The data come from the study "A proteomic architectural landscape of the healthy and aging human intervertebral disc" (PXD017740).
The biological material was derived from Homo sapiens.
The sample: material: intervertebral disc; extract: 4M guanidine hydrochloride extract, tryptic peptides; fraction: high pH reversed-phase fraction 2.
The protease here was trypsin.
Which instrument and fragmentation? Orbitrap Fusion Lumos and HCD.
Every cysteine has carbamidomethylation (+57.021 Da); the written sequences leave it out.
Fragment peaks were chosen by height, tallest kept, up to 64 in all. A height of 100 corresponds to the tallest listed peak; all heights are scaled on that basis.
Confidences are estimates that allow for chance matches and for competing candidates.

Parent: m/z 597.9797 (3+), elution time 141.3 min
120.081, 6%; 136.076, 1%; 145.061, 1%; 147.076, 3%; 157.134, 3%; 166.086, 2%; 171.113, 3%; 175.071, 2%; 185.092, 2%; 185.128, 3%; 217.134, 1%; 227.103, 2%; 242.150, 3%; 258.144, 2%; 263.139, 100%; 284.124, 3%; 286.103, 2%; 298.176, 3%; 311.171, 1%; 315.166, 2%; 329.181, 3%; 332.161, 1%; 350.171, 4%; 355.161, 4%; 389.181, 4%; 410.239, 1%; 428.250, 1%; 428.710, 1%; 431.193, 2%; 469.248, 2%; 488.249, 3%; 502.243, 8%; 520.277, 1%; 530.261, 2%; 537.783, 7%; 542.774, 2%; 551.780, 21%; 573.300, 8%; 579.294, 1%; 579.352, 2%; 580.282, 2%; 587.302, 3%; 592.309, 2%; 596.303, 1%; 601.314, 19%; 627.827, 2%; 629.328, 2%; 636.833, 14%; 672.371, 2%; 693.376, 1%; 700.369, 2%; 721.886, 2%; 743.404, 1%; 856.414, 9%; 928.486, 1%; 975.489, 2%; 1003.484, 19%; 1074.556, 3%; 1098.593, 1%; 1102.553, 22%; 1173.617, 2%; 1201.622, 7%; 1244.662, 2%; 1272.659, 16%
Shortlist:
1) SSELRPGEFVVAIGSPF (very high, 99%)
Molecular formula: C82H126N20O25; Error: -1.7 ppm; Intensity explained: 87%; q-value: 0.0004; Species: Homo sapiens; Measured neutral mass: 1790.917 Da; Termini: one end was not made by the enzyme; Stretches of unproven order: E3-R5, P6-E8
Peaks accounted for: 166.086 y1 | 263.139 y2 | 350.171 y3 | 520.277 y5 | 175.071 b2 | 573.300 b5 | 856.414 b8 | 428.710 b8^2 | 1003.484 b9 | 502.243 b9^2 | 1102.553 b10 | 551.780 b10^2 | 1201.622 b11 | 601.314 b11^2 | 1272.659 b12 | 636.833 b12^2 | 693.376 b13^2 | 721.886 b14^2 | 332.161 y3-H2O | 389.181 y4-H2O | 672.371 y7-H2O | 286.103 b3-H2O | 542.774 b10-H2O^2 | 627.827 b12-H2O^2 | 147.076 a2 | 975.489 a9 | 1074.556 a10 | 1244.662 a12 | 592.309 precursor-NH3^3 | 145.061 internal GS | 157.134 internal AI-CO | 171.113 internal VA | 185.092 internal SP | 185.128 internal AI | 242.150 internal AIG | 258.144 internal IGS | 284.124 internal PGE | 329.181 internal AIGS | 431.193 internal PGEF | 530.261 internal PGEFV | 629.328 internal PGEFVV | 120.081 immonium F